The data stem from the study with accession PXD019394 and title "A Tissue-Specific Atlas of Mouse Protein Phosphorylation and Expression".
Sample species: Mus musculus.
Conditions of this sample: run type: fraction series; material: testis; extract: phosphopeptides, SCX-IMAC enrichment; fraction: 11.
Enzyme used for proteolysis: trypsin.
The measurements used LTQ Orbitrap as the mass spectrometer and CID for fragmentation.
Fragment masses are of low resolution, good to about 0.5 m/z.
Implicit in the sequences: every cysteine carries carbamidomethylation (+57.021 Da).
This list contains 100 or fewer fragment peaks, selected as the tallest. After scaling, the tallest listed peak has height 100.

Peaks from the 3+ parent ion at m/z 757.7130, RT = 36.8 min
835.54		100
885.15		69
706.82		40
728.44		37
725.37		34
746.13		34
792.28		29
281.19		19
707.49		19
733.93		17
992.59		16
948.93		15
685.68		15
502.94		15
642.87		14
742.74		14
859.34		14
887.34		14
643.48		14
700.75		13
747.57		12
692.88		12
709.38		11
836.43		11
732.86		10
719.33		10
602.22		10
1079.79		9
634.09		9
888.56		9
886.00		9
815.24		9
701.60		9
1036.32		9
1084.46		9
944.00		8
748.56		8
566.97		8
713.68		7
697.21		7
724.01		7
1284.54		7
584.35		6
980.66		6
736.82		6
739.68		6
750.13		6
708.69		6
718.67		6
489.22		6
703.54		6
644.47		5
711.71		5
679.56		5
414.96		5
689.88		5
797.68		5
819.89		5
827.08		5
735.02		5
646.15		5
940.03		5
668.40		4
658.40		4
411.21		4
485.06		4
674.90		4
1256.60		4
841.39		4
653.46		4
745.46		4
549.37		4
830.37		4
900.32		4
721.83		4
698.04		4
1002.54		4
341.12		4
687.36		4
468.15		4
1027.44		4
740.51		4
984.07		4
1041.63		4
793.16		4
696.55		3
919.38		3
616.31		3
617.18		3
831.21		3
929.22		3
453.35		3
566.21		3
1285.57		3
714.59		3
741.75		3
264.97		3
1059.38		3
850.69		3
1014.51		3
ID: LSSSQVSAVKPQTAGGDSNYFK 99%
Modifications: none
Elemental formula: C98H155N27O35
Calculated mass: 2270.1179 Da
Precursor error: -0.3 ppm
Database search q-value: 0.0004
Precursor neutral mass: 2270.117 Da
Order not fixed by the main ion series: A8-V9, T13-A14, G16-K22
Explained peaks: b6 = 602.22, y12(2+) = 642.87, b14(2+) = 692.88, y13(2+) = 706.82, y15(2+) = 792.28, y7 = 830.37, y16(2+) = 835.54, b9-18 = 841.39, b9 = 859.34, y17(2+) = 885.15, y8 = 887.34, y18(2+) = 948.93, y19(2+) = 992.59, y20(2+) = 1036.32, y10 = 1059.38, y21(2+) = 1079.79, b11 = 1084.46, y12 = 1284.54, y12 13C = 1285.57